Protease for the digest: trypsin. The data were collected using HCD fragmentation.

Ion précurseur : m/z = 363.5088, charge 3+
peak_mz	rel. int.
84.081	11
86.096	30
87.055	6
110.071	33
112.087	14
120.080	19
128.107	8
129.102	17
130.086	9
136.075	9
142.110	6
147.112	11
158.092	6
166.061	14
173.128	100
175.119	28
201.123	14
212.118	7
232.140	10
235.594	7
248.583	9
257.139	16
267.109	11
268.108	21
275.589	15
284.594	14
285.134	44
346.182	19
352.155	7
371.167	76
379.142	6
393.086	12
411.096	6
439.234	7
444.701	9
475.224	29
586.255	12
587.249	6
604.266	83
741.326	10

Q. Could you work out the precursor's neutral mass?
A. Neutral mass = 3 × (m/z − 1.00728) = 1087.505 Da.

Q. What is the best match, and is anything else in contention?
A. {"SLFHEEGNR": 0.99}

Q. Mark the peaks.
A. 86.10 L/I immonium, 87.06 N immonium, 110.07 H immonium, 112.09 R-NH3 immonium, 120.08 F immonium, 158.09 y1-NH3, 173.13 a2, 175.12 y1, 201.12 b2, 257.14 internal FH-CO, 267.11 internal HE, 285.13 internal FH, 346.18 y3, 371.17 y6++, 444.70 y7++, 475.22 y4, 586.26 y5-H2O, 604.27 y5, 741.33 y6

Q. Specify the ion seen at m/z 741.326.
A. At m/z 741.326: y6, corresponding to the last 6 residues (HEEGNR), charge 1+.

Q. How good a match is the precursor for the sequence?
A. The theoretical value, m/z 363.5088, yields a relative error of -0.1 ppm.

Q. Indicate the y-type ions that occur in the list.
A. y1, y3, y4, y5, y6 and y7.

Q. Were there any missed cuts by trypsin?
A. None.